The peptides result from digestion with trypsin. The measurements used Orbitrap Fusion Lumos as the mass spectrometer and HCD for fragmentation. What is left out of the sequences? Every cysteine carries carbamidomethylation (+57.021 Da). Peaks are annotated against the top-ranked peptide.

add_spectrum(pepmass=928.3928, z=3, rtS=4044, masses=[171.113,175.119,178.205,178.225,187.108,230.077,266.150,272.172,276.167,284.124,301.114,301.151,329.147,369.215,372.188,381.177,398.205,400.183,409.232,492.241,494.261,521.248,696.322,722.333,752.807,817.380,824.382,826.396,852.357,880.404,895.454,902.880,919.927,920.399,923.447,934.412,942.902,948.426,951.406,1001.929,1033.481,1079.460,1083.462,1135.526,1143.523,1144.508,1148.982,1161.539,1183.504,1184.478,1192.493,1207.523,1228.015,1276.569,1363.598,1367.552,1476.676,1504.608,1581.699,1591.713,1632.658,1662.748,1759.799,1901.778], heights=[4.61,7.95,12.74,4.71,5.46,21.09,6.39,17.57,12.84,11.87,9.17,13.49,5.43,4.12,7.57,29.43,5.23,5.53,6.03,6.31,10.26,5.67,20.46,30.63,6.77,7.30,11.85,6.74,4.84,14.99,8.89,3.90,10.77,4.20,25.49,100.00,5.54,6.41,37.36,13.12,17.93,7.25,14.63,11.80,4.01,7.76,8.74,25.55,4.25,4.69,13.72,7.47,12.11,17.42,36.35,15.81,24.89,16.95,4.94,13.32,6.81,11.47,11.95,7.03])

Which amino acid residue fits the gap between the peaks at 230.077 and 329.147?
The residue matching the gap of 99.070 is valine (V), residue mass 99.068.

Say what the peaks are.
175.12 y1
230.08 b3
272.17 y2
301.15 a4
329.15 b4
372.19 a5
398.21 PTAQ internal
400.18 b5
409.23 y3
752.81 y11^2
817.38 y6
852.36 y13^2
902.88 y14^2
942.90 y15-NH3^2
948.43 y7
951.41 y15^2
1001.93 y16^2
1079.46 y8
1083.46 y17^2
1148.98 y18^2
1183.50 y19-H2O^2
1192.49 y19^2
1207.52 y9
1228.02 y20^2
1367.55 y10
1504.61 y11
1632.66 y12

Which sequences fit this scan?
GGDVASMYTPTAQHCQMMCTFHPR
Conf.: 0.99

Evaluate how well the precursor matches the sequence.
The theoretical m/z is 928.3920, which gives an error of +0.8 ppm.

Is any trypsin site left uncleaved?
No missed sites.

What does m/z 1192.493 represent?
The annotation at m/z 1192.493 is y19^2, which stands for the last 19 residues (SMYTPTAQHCQMMCTFHPR), charge 2+.